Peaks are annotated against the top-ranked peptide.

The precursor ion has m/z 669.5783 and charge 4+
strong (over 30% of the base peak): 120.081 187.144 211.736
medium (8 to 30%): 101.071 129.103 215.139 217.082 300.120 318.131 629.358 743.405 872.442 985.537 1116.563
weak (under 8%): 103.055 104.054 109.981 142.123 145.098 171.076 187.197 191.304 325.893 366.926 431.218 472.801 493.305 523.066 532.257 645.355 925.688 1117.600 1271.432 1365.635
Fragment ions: 629.36: y6, 743.41: y7 +N, 872.44: y8 +E, 985.54: y9 +L, 1116.56: y10 +M, 215.14: b2 +TI, 431.22: b4 +TD, 532.26: b5 +T, 645.36: b6 +L, 129.10: y1-H2O, 187.14: a2, 217.08: internal TD, 300.12: internal TDT-H2O, 318.13: internal TDT, 104.05: M immonium, 120.08: F immonium
Shortlist:
1. TITDTLFSTAMETFMLENPDAAKK (confidence 0.90)
Modifications: none | Elemental formula: C117H187N27O40S2 | Share of listed intensity explained: 73% | Source protein: DNA gyrase subunit B (gyrB, P05652) | Neutral mass: 2674.284 Da | Order not fixed by the main ion series: T1-I2, T3-D4, F7-F14, P19-K24

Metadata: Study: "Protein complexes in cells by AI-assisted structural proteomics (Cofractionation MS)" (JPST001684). Taxon: Bacillus subtilis subsp. subtilis str. 168. The sample was digested using trypsin. MS instrument: Q Exactive.